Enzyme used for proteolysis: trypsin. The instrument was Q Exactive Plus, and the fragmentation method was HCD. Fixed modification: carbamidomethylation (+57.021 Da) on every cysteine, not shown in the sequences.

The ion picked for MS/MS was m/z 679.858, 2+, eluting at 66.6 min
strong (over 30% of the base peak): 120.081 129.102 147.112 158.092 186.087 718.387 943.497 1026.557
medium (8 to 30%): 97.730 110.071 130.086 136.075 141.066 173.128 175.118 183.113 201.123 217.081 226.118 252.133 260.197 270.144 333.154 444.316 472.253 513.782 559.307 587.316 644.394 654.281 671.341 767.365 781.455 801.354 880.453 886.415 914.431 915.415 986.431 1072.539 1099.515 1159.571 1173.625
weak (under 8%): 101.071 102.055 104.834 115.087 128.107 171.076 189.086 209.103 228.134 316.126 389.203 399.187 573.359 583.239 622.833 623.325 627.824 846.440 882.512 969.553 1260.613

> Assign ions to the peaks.
m/z 147.112: y1
m/z 260.197: y2
m/z 444.316: y4
m/z 573.359: y5
m/z 644.394: y6
m/z 781.455: y7
m/z 1026.557: y10
m/z 513.782: y10^2
m/z 1173.625: y11
m/z 587.316: y11^2
m/z 622.833: y12^2
m/z 186.087: b2
m/z 333.154: b3
m/z 986.431: b10
m/z 1099.515: b11
m/z 129.102: y1-18
m/z 130.086: y1-17
m/z 316.126: b3-17
m/z 158.092: a2
m/z 671.341: precursor-17^2
m/z 171.076: internal-ST-18
m/z 189.086: internal-ST
m/z 209.103: internal-HA
m/z 102.055: E immonium
m/z 110.071: H immonium
m/z 120.081: F immonium

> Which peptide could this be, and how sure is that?
NAFGSTHAEALLK (almost certain)
Looks chimeric with: VTSEPQPGFLER, 2+, precursor 680.35. Ions: y1 175.118, b2 201.123, y6 718.387, y7 846.440, y8 943.497, y9 1072.539, y10 1159.571, y11 1260.613